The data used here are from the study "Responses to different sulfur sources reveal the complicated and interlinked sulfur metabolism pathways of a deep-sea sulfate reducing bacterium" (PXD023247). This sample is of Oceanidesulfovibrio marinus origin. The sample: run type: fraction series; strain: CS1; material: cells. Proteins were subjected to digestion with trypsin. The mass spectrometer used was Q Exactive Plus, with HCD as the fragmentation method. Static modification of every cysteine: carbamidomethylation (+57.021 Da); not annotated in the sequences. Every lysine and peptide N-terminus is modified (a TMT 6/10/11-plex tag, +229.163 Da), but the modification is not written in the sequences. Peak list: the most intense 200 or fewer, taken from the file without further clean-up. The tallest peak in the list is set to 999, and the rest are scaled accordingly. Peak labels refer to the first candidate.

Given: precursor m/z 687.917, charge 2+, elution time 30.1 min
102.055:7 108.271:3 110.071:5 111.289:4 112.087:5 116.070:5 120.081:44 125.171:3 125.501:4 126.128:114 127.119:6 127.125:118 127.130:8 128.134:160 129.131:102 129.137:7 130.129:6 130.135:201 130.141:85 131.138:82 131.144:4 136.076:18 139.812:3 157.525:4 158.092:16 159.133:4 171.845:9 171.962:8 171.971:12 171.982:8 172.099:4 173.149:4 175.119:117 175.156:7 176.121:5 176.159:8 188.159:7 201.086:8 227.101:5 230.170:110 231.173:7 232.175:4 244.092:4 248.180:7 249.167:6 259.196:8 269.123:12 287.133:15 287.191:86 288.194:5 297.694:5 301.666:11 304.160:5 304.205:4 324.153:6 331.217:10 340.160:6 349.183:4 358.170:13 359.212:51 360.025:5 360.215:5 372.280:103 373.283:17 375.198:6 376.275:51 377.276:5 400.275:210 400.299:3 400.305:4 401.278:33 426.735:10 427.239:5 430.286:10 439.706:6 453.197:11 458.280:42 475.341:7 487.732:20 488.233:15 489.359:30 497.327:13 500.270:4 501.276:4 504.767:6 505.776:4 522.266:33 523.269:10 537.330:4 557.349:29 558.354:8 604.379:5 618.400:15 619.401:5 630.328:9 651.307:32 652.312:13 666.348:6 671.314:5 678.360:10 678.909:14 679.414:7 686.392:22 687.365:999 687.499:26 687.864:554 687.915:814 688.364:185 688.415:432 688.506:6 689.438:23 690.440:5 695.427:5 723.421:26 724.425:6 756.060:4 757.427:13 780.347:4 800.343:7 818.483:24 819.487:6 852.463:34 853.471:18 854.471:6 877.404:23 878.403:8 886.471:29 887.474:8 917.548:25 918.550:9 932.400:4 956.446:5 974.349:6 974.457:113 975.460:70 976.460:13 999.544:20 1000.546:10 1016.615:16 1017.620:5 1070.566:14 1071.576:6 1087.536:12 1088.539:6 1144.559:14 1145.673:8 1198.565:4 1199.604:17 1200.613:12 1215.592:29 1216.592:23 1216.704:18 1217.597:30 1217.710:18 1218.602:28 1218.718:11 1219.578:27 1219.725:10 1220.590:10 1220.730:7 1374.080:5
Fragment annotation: y1 +K 376.28, y2 +I 489.36, y3 +E 618.40, y5 +EA 818.48, y6 +V 917.55, y7 +V 1016.62, b1 +E 359.21, b2 +V 458.28, b3 +V 557.35, b5 +EA 757.43, b6 +E 886.47, b7 +I 999.54, a1 331.22, a2 430.29, p-H2O^2 678.91, p^2 687.92, immonium E 102.06, cleaved tag 230.17, tag reporter 126.13, tag reporter 127.12, tag reporter 127.13, tag reporter 127.13, tag reporter 128.13, tag reporter 129.13, tag reporter 129.14, tag reporter 130.13, tag reporter 130.14, tag reporter 130.14, tag reporter 131.14, tag reporter 131.14, cleaved tag M+1 231.17, b1 M+1 360.22, y1 M+1 377.28, b3 M+1 558.35, y3 M+1 619.40, p-H2O^2 M+1 679.41, p^2 M+1 688.42, y5 M+1 819.49, b6 M+1 887.47, y6 M+1 918.55, b7 M+1 1000.55, y7 M+1 1017.62
Best candidate: EVVEAEIK (high)
Chemical formula: C56[13C]8H109N11[15N]2O19 | Calculated mass: 1373.8172 Da | Matched intensity: 43% | Bond coverage: 6 of 7 | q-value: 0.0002 | Residues the ladder does not order: E4-A5
Probably co-isolated: GLPPEEFAER (2+, m/z 687.37): y1 175.12, y2 304.16, y3 375.20, b2 400.28, b3 497.33, y4 522.27, y5 651.31, b5 723.42, y6 780.35, b6 852.46, y7 877.40, y8 974.46, b8 1070.57, y9 1087.54, b9 1199.60